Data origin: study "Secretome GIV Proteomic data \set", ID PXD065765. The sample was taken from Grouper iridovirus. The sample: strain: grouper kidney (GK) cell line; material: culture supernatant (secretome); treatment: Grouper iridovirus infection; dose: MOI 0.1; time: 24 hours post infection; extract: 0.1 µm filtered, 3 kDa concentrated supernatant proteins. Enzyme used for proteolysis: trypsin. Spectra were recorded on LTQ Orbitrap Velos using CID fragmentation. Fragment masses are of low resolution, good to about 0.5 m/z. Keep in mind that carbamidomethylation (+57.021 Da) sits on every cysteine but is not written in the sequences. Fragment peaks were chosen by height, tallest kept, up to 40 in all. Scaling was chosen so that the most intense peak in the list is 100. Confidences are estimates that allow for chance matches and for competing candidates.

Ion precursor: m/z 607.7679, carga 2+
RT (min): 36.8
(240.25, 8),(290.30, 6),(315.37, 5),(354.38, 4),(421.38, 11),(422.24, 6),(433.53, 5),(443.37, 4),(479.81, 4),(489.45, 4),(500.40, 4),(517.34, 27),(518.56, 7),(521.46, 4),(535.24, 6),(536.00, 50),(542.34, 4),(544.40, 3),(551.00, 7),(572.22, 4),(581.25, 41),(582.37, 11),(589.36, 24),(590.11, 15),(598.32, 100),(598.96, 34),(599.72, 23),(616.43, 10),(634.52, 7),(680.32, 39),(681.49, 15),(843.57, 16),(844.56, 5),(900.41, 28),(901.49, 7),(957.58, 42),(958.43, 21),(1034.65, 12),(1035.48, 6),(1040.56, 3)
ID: GSIGGYVCMDR, 99%
Elemental formula: C49H79N15O17S2 | Theoretical neutral mass: 1213.5220 Da | Precursor mass error: -0.6 ppm | Share of listed intensity explained: 73% | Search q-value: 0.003 | From protein: Fibroblast growth factor 22 (GIV78, Q5GAD8)
Peak assignments:
  598.32 precursor-H2O^2
  536.00 y9^2
  957.58 y8
  581.25 y4
  680.32 y5
  900.41 y7
  517.34 b6-H2O
  958.43 y8 iso1
  843.57 y6
  681.49 y5 iso1
  421.38 y3
  582.37 y4 iso1
  616.43 b7-H2O
  240.25 b3-H2O
  634.52 b7
  901.49 y7 iso1
  535.24 b6
  290.30 y2
  315.37 b4
  844.56 y6 iso1
  354.38 b5-H2O
  1040.56 b10